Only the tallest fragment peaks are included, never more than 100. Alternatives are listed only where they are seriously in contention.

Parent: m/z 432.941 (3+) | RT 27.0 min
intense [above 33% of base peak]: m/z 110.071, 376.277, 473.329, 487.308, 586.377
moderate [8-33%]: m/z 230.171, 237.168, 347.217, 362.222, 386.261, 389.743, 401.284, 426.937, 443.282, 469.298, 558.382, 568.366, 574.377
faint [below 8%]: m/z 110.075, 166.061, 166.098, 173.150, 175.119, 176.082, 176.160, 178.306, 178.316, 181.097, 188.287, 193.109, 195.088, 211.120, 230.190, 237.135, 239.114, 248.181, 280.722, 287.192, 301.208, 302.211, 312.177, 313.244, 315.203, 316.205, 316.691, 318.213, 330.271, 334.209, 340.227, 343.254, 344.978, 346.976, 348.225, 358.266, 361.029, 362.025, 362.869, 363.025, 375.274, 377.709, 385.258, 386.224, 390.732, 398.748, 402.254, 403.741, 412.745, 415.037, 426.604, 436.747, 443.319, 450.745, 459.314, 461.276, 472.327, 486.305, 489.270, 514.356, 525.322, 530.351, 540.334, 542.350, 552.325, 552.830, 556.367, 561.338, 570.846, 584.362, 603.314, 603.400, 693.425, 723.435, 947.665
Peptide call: [TMT6plex]-GVTVHTPK[TMT6plex] (very strong, 99%)
Monoisotopic mass: 1295.7967 Da
Taxon: Arabidopsis thaliana
Measured neutral mass: 1295.801 Da
Stretches of unproven order: none
Ions assigned: immonium H = 110.071, HT-28 internal = 211.120, whole tag = 230.171, VH internal = 237.135, y(2)^2 = 237.168, HT internal = 239.114, b(1) = 287.192, y(4)-18^2 = 347.217, a(2) = 358.266, b(5)^2 = 362.222, y(1) = 376.277, b(2) = 386.261, b(6)-18^2 = 403.741, b(6)^2 = 412.745, parent-18^3 = 426.937, a(3) = 459.314, b(7)^2 = 461.276, b(3)-18 = 469.298, y(2) = 473.329, b(3) = 487.308, y(3)-18 = 556.367, a(4) = 558.382, b(4)-18 = 568.366, y(3) = 574.377, b(4) = 586.377, y(4)-18 = 693.425, b(5) = 723.435

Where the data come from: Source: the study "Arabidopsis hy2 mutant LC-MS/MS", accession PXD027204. Biological source: Arabidopsis thaliana. Experimental condition: strain: Col-4; material: seedlings; genotype: wild type; medium: half-strength Murashige and Skoog, 1% sucrose, agar; fraction: 5. Peptides were produced with trypsin as the protease. The measurements used Orbitrap Fusion Lumos as the mass spectrometer and HCD for fragmentation.